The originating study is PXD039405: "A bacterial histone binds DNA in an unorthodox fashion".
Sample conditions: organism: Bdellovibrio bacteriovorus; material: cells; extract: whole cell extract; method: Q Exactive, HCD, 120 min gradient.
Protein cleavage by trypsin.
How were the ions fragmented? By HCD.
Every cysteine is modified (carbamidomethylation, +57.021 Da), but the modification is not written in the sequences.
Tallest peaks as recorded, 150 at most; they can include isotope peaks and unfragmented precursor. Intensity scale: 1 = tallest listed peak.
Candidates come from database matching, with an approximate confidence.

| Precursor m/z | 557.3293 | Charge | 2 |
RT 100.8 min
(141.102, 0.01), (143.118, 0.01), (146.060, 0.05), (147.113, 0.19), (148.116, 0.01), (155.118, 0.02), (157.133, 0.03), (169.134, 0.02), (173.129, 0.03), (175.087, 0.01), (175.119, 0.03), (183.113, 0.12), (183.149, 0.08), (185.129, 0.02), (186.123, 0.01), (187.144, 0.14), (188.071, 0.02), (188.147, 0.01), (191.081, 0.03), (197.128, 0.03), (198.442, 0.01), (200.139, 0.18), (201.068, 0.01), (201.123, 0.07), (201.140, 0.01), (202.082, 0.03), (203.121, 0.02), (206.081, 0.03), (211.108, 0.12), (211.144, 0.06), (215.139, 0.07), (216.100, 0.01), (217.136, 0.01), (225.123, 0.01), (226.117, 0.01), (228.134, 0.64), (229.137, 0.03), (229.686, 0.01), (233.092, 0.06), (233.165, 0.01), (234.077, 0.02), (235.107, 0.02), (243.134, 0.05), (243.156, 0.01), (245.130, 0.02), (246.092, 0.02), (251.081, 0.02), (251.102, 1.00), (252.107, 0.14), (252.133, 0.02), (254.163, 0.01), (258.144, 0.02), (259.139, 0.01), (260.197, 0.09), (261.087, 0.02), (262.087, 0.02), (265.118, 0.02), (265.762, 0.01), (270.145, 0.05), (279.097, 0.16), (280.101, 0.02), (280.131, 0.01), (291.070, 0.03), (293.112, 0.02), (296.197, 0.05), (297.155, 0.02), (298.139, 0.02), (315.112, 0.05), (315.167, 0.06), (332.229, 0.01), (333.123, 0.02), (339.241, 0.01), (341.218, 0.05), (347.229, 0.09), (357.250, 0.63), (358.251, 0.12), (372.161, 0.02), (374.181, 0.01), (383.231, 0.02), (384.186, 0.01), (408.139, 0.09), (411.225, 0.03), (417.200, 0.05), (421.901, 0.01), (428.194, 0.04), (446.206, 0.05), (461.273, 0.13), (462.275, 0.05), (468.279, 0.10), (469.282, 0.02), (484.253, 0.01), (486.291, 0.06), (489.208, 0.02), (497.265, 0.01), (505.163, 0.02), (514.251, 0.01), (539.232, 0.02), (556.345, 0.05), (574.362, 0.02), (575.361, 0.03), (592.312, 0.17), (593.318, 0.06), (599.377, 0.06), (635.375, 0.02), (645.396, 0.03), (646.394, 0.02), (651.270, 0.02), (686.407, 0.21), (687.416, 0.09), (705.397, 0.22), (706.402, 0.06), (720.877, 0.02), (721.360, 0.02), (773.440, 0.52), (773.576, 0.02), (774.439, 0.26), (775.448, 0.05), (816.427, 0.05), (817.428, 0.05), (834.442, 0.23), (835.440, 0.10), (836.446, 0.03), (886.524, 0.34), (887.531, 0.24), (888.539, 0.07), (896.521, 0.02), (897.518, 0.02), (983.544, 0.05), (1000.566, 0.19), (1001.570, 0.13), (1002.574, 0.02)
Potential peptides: {"INISSIEPLK": "99%"}
Modifications: none
Molecular formula: C50H88N12O16
Monoisotopic mass: 1112.6441 Da
Explained intensity: 54%
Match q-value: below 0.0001
From protein: AsmA-like C-terminal domain-containing protein (Bd2199, Q6ML23)
Protein positions: 342-351
Organism: Bdellovibrio bacteriovorus
Order taken from the database: none
Assigned peaks:
* 228.134 = b2
* 357.250 = y3
* 773.440 = y7
* 886.524 = y8
* 774.439 = y7+i
* 887.531 = y8+i
* 686.407 = y6
* 1000.566 = y9
* 147.113 = y1
* 200.139 = a2
* 1001.570 = y9+i
* 211.108 = b2-17
* 358.251 = y3+i
* 183.113 = internal IS-18
* 468.279 = y4-18
* 260.197 = y2
* 687.416 = y6+i
* 183.149 = internal PL-28
* 201.123 = internal IS
* 215.139 = internal IE-28
* 888.539 = y8+2i
* 486.291 = y4
* 599.377 = y5
* 315.167 = internal NIS
* 211.144 = internal PL
* 243.134 = internal IE
* 983.544 = y9-17
* 417.200 = internal SSIE
* 775.448 = y7+2i
* 341.218 = b3
* 173.129 = internal IS-28
* 229.137 = b2+i
* 411.225 = b4-17
* 297.155 = internal NIS-18
* 469.282 = y4-18+i
* 1002.574 = y9+2i
* 339.241 = y3-18
* 225.123 = internal IE-18
* 148.116 = y1+i
Likely interfering peptide: DYELMNSIK (2+, m/z 556.77): b2 279.097, y3 347.229, b3 408.139, y4 461.273, y5 592.312, y6 705.397, y7 834.442